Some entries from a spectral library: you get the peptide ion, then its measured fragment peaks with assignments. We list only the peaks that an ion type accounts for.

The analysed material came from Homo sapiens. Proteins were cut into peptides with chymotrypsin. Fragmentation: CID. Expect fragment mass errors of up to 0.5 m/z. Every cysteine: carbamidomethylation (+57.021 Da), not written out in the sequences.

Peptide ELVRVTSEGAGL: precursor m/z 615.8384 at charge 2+
189.17(20) "y2",
243.19(6) "b2",
299.22(8) "y4-H2O",
317.21(28) "y4",
446.24(22) "y5",
498.37(9) "b4",
515.38(6) "y6-H2O",
521.86(87) "b10(2+)",
533.29(62) "y6",
534.26(9) "y6 iso1",
550.44(96) "b11(2+)",
579.34(10) "b5-H2O",
607.00(100) "precursor-H2O(2+)",
634.22(29) "y7",
680.41(25) "b6-H2O",
698.41(63) "b6",
699.40(11) "b6 iso1",
733.31(9) "y8",
767.53(12) "b7-H2O",
785.49(26) "b7",
786.42(6) "b7 iso1",
889.44(15) "y9",
890.50(6) "y9 iso1",
896.49(22) "b8-H2O",
914.48(64) "b8",
915.46(19) "b8 iso1",
953.49(12) "b9-H2O",
971.50(17) "b9",
988.57(10) "y10",
1024.56(31) "b10-H2O",
1025.60(8) "b10-H2O iso1",
1042.56(75) "b10",
1043.56(21) "b10 iso1",
1081.56(11) "b11-H2O",
1099.56(14) "b11",
1100.54(6) "b11 iso1"
Reliability: very strong